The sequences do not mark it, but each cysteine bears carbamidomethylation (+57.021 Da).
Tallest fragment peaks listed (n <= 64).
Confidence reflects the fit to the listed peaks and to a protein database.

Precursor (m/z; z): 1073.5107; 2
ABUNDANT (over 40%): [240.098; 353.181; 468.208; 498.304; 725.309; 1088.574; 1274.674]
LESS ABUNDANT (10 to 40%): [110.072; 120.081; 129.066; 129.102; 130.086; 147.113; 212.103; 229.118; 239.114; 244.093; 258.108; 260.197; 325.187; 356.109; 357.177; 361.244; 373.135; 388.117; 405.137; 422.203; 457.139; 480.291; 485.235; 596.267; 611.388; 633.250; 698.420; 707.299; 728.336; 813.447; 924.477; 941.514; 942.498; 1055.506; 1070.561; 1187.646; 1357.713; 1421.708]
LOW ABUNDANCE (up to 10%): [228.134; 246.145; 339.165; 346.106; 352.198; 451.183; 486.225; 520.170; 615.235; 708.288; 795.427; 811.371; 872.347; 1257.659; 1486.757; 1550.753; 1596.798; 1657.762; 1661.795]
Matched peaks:
- imm(H), 110.07
- imm(F), 120.08
- y1-H2O, 129.10
- y1-NH3, 130.09
- y1, 147.11
- a2, 212.10
- internal LD, 229.12
- internal HT, 239.11
- b2, 240.10
- internal DQ, 244.09
- internal QE, 258.11
- y2, 260.20
- a3, 325.19
- internal LHT, 352.20
- b3, 353.18
- internal QLD, 357.18
- y3, 361.24
- internal DQE, 373.14
- internal QEM(+15.99), 405.14
- b4-NH3, 451.18
- b4, 468.21
- y4-H2O, 480.29
- internal QLDQ, 485.24
- internal LDQE, 486.23
- y4, 498.30
- internal DQEM(+15.99), 520.17
- b5, 596.27
- y5, 611.39
- y6, 698.42
- b6-H2O, 707.30
- b6-NH3, 708.29
- b6, 725.31
- y7, 813.45
- b7, 872.35
- y8-NH3, 924.48
- y8, 941.51
- y9-H2O, 1070.56
- y9, 1088.57
- y10, 1187.65
- y11-NH3, 1257.66
- y11, 1274.67
- y12-CH4SO, 1357.71
- y12, 1421.71
- y13-CH4SO, 1486.76
- y13, 1550.75
- y14-NH3, 1661.80
Rank 1: (-17.03)-QQLDQEM(+15.99)SVFQDSLHTLK
Est. probability: 0.99
Chemical formula: C92H144N24O33S
Matched intensity: 86%
Bonds covered: 16 of 17
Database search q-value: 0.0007
Taxon: Spodoptera frugiperda
Observed mass: 2145.007 Da
Residues the ladder does not order: Q1-Q2

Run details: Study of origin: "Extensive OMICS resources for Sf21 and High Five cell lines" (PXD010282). Species in the dataset: Spodoptera frugiperda and Trichoplusia ni. Recorded for this sample: strain: Sf21; material: cells; extract: tryptic peptides, high pH reversed-phase prefractionated; method: MaxQuant Andromeda peak list, HCD FTMS. Protease: trypsin. Where isotope peaks gave a fragment's charge, it was converted to its singly charged m/z.